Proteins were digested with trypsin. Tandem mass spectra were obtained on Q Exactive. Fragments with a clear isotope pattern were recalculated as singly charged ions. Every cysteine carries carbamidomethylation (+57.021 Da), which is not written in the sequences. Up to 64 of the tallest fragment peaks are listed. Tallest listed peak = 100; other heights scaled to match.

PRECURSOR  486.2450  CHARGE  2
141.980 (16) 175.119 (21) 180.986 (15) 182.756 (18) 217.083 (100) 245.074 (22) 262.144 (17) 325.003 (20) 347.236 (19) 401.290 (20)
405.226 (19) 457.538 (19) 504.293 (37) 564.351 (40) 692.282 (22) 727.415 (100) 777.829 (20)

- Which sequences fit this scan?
  DEYYLLR
Match probability: 95%

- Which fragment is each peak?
  y1 at 175.119; y3 at 401.290; y4 at 564.351; y5 at 727.415; b2 at 245.074; a2 at 217.083